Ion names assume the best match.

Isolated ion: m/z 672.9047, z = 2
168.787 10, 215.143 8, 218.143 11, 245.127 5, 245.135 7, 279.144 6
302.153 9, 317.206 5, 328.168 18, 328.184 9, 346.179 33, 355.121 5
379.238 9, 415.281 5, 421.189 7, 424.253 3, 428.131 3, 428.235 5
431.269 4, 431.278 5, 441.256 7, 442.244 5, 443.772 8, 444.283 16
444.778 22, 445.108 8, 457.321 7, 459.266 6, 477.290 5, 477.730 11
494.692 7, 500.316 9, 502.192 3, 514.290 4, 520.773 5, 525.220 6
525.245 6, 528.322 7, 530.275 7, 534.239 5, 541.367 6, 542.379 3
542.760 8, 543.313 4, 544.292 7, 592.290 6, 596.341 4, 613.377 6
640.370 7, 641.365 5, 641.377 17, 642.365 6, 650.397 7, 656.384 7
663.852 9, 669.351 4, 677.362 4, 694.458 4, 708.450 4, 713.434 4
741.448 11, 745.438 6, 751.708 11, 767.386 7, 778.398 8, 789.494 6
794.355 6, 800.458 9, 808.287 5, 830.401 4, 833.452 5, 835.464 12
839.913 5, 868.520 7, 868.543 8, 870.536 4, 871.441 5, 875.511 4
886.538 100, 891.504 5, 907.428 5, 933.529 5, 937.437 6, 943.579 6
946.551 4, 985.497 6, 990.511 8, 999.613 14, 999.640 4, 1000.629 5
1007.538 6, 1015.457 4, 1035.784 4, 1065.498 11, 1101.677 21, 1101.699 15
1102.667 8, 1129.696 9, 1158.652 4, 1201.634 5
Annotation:
245.14,b2+
328.17,b3-H2O+
346.18,b3+
431.27,a4+
441.26,b4-H2O+
443.77,y8++
459.27,b4+
500.32,y9++
541.37,y5+
641.37,internal PTFPVV
789.49,y7+
868.52,y8-H2O+
886.54,y8+
999.61,y9+
Best match: MLTLPTFPVVVK (about even, 60%)
Observed mass: 1343.795 Da

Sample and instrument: The biological source of the sample is Homo sapiens. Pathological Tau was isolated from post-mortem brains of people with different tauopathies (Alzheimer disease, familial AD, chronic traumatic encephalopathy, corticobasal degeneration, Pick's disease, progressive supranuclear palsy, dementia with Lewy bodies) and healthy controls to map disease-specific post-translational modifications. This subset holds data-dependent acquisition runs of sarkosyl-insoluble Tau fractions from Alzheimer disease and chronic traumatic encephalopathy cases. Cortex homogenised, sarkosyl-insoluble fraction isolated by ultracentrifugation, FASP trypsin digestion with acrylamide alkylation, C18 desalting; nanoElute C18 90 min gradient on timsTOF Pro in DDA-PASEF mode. Recorded for this sample: material: cerebral cortex; clinical group: chronic traumatic encephalopathy; extract: sarkosyl-insoluble fraction. Proteins were proteolysed with trypsin. The measurements were made on timsTOF Pro.